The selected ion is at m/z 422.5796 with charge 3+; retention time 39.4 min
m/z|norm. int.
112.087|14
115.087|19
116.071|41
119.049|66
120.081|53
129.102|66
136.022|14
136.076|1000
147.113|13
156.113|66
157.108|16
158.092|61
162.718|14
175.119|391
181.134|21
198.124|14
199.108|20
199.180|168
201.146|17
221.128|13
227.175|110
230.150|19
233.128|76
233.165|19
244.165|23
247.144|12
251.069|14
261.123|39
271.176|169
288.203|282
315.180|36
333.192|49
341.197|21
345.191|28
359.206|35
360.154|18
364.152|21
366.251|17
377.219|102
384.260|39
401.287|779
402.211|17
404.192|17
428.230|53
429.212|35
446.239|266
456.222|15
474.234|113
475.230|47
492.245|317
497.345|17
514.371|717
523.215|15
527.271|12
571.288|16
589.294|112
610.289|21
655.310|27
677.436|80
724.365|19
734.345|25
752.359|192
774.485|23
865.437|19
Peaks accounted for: imm R-NH3 (112.087) | imm F (120.081) | imm Y (136.076) | y_1-H2O (157.108) | y_1-NH3 (158.092) | y_1 (175.119) | int. II-CO (199.180) | y_3²⁺ (201.146) | int. II (227.175) | b_2 (230.150) | int. PY-CO (233.128) | int. PY (261.123) | y_2-NH3 (271.176) | y_2 (288.203) | b_3-H2O (359.206) | int. FDP (360.154) | int. TFD (364.152) | b_3 (377.219) | y_3-NH3 (384.260) | y_3 (401.287) | b_4-H2O (474.234) | b_4 (492.245) | y_4-NH3 (497.345) | y_4 (514.371) | int. FDPY (523.215) | b_5-H2O (571.288) | b_5 (589.294) | y_5 (677.436) | a_6 (724.365) | b_6-H2O (734.345) | b_6 (752.359) | y_6 (774.485) | b_7 (865.437)
Best match: KTFDPYIIIR - high, 99%
Chemical formula: C61H96N14O15
Calculated monoisotopic mass: 1264.7180 Da
Explained intensity: 82%
Protein: KRR1 small subunit processome component homolog (KRR1, Q13601)
Location: 106-115
Species: Homo sapiens

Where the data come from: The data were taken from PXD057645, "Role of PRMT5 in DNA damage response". The biological source of the sample is Homo sapiens. The study examines PRMT5, a symmetric arginine dimethyltransferase, and its interacting nuclear and mitochondrial proteins in human cells, and evaluates arginine methylation of these partners. Peptides were produced with trypsin as the protease. The instrument in this experiment was Orbitrap Exploris 240; ions were fragmented by HCD.